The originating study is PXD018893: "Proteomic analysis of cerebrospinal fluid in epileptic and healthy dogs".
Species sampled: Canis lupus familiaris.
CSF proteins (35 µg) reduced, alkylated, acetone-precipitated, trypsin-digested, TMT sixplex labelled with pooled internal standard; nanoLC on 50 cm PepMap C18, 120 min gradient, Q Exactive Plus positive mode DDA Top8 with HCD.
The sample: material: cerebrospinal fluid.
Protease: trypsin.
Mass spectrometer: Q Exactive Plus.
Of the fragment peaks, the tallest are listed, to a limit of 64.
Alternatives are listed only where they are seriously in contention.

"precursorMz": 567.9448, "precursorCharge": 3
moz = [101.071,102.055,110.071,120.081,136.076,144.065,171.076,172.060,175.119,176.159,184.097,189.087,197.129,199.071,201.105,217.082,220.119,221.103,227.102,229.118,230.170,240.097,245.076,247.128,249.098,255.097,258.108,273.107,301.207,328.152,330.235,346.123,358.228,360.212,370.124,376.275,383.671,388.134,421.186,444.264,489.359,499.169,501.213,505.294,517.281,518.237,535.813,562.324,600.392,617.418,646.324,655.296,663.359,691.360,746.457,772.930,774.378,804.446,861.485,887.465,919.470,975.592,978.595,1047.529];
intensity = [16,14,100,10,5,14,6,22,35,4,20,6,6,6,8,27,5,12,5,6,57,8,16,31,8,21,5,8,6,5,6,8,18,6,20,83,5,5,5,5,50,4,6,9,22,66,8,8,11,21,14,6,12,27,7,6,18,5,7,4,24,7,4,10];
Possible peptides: {"[TMT6plex]-QFGELDQHPMDR": 0.99}
Modified residues: a TMT 6/10/11-plex tag on the N-terminus
Formula: C70[13C]4H113N20[15N]O23S
Monoisotopic mass: 1700.8143 Da
Precursor mass error: -1.0 ppm
Explained intensity: 42%
Bond coverage: 9 of 11
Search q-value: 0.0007
Species: Canis lupus
Neutral mass: 1700.813 Da
Order not fixed by the main ion series: G3-E4, M10-D11
Matched peaks: 110.071 immonium H, 518.237 y4, 230.170 tag ion, 175.119 y1, 691.360 b4, 919.470 b6, 358.228 b1, 101.071 immonium Q, 102.055 immonium E, 120.081 immonium F, 1047.529 b7, 505.294 b2, 655.296 y5, 330.235 a1, 501.213 y4-NH3, 804.446 b5, 421.186 y3, 328.152 y5++, 383.671 y6-NH3++